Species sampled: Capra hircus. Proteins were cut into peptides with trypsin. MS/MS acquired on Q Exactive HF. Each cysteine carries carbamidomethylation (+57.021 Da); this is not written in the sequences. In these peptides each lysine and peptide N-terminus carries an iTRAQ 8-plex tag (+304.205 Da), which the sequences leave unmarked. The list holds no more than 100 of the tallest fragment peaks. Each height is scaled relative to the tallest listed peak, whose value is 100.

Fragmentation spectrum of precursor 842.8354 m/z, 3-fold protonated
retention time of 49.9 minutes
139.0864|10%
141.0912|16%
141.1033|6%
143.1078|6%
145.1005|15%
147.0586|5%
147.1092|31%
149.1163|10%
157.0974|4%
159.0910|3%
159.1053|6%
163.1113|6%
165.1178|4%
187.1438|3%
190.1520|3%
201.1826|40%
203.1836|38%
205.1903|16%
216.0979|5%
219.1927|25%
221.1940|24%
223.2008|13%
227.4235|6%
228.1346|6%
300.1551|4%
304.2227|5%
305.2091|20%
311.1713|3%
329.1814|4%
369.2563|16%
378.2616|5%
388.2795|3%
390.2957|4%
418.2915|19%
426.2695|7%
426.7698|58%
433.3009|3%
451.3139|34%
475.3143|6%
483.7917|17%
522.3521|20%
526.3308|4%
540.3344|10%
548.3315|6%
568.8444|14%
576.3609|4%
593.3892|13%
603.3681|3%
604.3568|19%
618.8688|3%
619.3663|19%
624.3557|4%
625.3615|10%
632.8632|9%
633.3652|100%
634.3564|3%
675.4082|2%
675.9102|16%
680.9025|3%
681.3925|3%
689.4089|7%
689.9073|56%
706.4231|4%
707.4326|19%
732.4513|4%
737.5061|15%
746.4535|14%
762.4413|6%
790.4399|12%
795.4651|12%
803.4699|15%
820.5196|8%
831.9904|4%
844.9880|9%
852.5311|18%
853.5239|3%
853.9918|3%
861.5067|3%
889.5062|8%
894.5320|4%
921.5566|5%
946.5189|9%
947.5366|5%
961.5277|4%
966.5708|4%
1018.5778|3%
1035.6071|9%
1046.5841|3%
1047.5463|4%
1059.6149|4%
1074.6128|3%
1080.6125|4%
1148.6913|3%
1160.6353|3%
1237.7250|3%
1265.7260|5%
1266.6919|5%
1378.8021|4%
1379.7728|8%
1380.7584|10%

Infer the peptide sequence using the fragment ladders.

For the precursor at m/z 842.8354 in charge state 3+, the neutral mass is 2525.484 Da.

y ladder (C-terminus first), start = water + proton (19.018):
y1 451.3139: +432.2961 = K(+304.21)
y2 522.3521: +71.0382 = A
y3 593.3892: +71.0371 = A
y4 707.4326: +114.0434 = N
y5 820.5196: +113.0870 = L/I
y6 921.5566: +101.0370 = T
y7 1035.6071: +114.0505 = N
y8 1148.6913: +113.0842 = L/I
What is left from the last y ion to MH+: 1377.80 = an unassigned stretch

b series | from N-terminus | start H+ (1.007):
b1 737.5061: +736.4988 = K(+304.21) with the terminal +304.21
b2 852.5311: +115.0250 = maybe D
b3 966.5708: +114.0397 = N
b ion 1265.7260: +299.1552 = maybe L/I + W; order not shown
b ion 1378.8021: +113.0761 = L/I

Reading, N- to C-terminus: K<115.0250>N<299.1552>LLNTLNAAK (unresolved stretches are given as masses). Mass does not tell L from I, so L stands for either.

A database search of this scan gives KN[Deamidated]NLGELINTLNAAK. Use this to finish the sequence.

115.0250 = N[Deamidated] (calculated 115.027)
299.1552 = LGE (calculated 299.148)
The whole peptide comes to 2525.495 Da, against 2525.484 measured.

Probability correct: 0.99
Labelled peaks: internal-NT at 216.0979; internal-NL at 228.1346; internal-LGE at 300.1551; whole tag at 305.2091; internal-INT-H2O at 311.1713; internal-INT at 329.1814; b1++ at 369.2563; b2++ at 426.7698; y1 at 451.3139; b3++ at 483.7917; y2 at 522.3521; b4++ at 540.3344; b5++ at 568.8444; y3-NH3 at 576.3609; y3 at 593.3892; b6-H2O++ at 624.3557; b6++ at 633.3652; b7-H2O++ at 680.9025; b7-NH3++ at 681.3925; b7++ at 689.9073; y4 at 707.4326; b1 at 737.5061; b8++ at 746.4535; b9++ at 803.4699; y5 at 820.5196; b10-H2O++ at 844.9880; b2 at 852.5311; b10++ at 853.9918; y6 at 921.5566; b3 at 966.5708; y7-NH3 at 1018.5778; y7 at 1035.6071; y8 at 1148.6913; a6 at 1237.7250; b6 at 1265.7260; b7 at 1378.8021